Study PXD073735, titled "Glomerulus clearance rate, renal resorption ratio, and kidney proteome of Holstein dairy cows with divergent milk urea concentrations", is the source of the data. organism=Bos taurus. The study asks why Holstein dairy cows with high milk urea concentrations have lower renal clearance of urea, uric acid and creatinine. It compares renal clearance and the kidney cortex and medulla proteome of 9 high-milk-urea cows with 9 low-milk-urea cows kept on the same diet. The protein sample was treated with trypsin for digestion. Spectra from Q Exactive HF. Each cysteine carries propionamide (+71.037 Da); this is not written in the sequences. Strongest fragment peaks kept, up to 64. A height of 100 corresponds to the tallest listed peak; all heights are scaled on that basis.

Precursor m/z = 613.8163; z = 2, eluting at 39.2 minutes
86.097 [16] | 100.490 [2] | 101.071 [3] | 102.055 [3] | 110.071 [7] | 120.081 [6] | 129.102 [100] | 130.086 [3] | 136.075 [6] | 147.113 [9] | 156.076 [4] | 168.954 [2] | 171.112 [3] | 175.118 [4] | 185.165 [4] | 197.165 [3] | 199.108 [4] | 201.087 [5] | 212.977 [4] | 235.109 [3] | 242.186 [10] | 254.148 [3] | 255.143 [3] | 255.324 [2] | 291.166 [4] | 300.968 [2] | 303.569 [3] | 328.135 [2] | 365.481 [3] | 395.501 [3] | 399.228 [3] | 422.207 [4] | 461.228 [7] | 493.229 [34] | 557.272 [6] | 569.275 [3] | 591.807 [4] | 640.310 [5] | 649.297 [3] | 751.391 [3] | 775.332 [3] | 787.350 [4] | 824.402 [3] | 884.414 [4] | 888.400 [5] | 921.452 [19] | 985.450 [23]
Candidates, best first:
1. LKPTM(ox)AFMSGK [0.99]
PTMs: oxidation on M5 | Formula: C54H91N13O15S2 | Calculated monoisotopic mass: 1225.6199 Da | Backbone bonds with an ion: 9 of 10 | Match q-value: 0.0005 | Stretches of unproven order: S9-G10
Peak assignments:
| m/z | ion |
|---|---|
| 129.10 | y1-18 |
| 493.23 | y9^2 |
| 985.45 | y9 |
| 921.45 | y9-64 |
| 86.10 | imm. L/I |
| 242.19 | b2 |
| 147.11 | y1 |
| 461.23 | y9-64^2 |
| 557.27 | y10^2 |
| 120.08 | imm. F |
| 640.31 | y6 |
| 888.40 | y8 |
| 787.35 | y7 |
| 291.17 | y3 |
| 422.21 | y4 |
| 569.28 | y5 |
| 130.09 | y1-17 |
| 824.40 | y8-64 |